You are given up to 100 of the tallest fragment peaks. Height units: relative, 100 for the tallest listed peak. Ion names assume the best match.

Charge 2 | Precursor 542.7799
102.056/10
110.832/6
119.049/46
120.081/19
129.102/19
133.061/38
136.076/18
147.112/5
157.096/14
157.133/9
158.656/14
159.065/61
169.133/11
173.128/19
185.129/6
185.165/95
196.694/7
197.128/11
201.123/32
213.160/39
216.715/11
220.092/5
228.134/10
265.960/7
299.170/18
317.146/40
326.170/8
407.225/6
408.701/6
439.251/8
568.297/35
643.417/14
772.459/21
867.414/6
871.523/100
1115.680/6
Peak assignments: 133.061 [y1 +N] | 220.092 [y2 +S] | 317.146 [y3 +P] | 201.123 [b2 +SI] | 867.414 [y8-17] | 173.128 [a2] | 102.056 [imm E]
Sequence: SIPVELEPSN 0.90
Modified residues: none | Theoretical neutral mass: 1083.5448 Da | Precursor error: +0.4 ppm | Bonds covered: 4 of 9 | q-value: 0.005 | Protein's organism: Escherichia coli | Observed mass: 1083.545 Da

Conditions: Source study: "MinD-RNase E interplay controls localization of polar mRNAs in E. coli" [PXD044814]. This one is from Escherichia coli. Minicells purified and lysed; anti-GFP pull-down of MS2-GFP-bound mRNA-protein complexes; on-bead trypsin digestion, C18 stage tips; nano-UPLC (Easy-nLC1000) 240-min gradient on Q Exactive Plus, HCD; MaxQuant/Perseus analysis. Peptides were generated by digestion with trypsin. The experiment used Q Exactive Plus as its mass spectrometer. Note that fragments of known charge are reported as if singly charged.